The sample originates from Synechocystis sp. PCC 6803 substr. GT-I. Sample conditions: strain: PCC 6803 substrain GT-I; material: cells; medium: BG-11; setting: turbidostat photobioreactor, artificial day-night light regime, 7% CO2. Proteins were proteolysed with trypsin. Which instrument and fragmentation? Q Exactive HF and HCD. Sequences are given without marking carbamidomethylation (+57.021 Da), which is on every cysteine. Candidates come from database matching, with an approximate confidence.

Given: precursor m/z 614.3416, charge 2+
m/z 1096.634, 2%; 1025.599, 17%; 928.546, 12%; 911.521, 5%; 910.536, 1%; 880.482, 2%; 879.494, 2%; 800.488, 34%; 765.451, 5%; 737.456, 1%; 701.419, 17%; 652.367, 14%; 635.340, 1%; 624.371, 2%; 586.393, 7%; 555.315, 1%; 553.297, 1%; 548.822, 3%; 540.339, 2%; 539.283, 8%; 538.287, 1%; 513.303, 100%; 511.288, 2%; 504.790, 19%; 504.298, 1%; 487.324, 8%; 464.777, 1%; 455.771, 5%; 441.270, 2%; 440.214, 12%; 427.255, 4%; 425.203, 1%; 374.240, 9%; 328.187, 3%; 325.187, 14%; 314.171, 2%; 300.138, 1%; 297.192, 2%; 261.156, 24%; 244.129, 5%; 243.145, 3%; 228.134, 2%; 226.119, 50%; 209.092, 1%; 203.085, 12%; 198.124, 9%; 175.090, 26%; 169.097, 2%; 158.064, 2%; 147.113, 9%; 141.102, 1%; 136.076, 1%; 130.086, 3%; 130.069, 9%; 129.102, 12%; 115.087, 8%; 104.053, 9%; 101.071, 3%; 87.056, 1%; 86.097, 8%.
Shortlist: {"MAPQVDVLINK": "99%"}
Theoretical neutral mass: 1226.6693 Da; Precursor mass error: -0.5 ppm; Bond coverage: 10 of 10; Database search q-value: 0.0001; Source protein: 6-phosphogluconolactonase (pgl, P74618); Taxon: Synechocystis sp.; Neutral mass: 1226.669 Da; Residues the ladder does not order: none
Explained peaks: 86.097 -> L/I immonium, 87.056 -> N immonium, 101.071 -> Q immonium, 104.053 -> M immonium, 129.102 -> y(1)-H2O, 130.086 -> y(1)-NH3, 141.102 -> internal AP-CO, 147.113 -> y(1), 169.097 -> internal AP, 175.090 -> a(2), 198.124 -> internal PQ-CO, 203.085 -> b(2), 226.119 -> internal PQ, 228.134 -> internal QV, 243.145 -> y(2)-H2O, 244.129 -> y(2)-NH3, 261.156 -> y(2), 300.138 -> b(3), 314.171 -> internal VDV, 325.187 -> internal PQV, 328.187 -> internal DVL, 374.240 -> y(3), 427.255 -> internal VDVL, 440.214 -> internal PQVD, 441.270 -> internal DVLI, 455.771 -> y(8)-H2O++, 464.777 -> y(8)++, 487.324 -> y(4), 504.298 -> y(9)-H2O++, 504.790 -> y(9)-NH3++, 513.303 -> y(9)++, 539.283 -> internal PQVDV, 548.822 -> y(10)++, 586.393 -> y(5), 652.367 -> internal PQVDVL, 701.419 -> y(6), 800.488 -> y(7), 910.536 -> y(8)-H2O, 911.521 -> y(8)-NH3, 928.546 -> y(8), 1025.599 -> y(9), 1096.634 -> y(10)